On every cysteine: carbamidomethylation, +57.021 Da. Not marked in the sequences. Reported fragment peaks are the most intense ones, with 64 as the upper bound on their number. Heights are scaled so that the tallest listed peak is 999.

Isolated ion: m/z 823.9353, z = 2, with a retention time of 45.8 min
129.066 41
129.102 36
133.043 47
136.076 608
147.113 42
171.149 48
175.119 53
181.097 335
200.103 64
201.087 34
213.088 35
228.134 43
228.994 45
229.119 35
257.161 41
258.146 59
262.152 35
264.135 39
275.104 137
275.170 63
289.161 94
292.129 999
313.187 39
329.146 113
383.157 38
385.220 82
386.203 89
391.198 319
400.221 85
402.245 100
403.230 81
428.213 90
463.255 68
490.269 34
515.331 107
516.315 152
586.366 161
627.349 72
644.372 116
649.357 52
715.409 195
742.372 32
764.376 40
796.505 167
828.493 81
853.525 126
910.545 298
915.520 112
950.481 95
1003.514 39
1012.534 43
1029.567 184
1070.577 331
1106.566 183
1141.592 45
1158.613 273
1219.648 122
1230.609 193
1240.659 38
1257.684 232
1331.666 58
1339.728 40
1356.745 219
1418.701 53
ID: AGAEVIGVSVDSVSTQK (0.90)
Elemental formula: C69H119N19O27; Mass error: +2.3 ppm; Share of listed intensity explained: 15%; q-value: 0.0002; Observed mass: 1645.856 Da
Peak identities: b2 = 129.066 | y1-H2O = 129.102 | y1 = 147.113 | b3 = 200.103 | y2-H2O = 257.161 | y2-NH3 = 258.146 | y2 = 275.170 | b4 = 329.146 | a5 = 400.221 | b5 = 428.213 | y4 = 463.255 | y6 = 649.357 | y7 = 764.376 | y9 = 950.481 | y11 = 1106.566 | y12 = 1219.648
Probable second peptide in the scan: ETSTCCGGPIALINR (2+), giving y1 = 175.119 | y2 = 289.161 | y3 = 402.245 | y4 = 515.331 | y5 = 586.366 | y7 = 796.505 | y8 = 853.525 | y9 = 910.545 | y10 = 1070.577 | y11 = 1230.609

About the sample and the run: The sample: organism: Metallosphaera javensis; material: whole cells; treatment: none (host monoculture). Proteins were proteolysed with trypsin. Which instrument and fragmentation? Orbitrap Exploris 480 and HCD.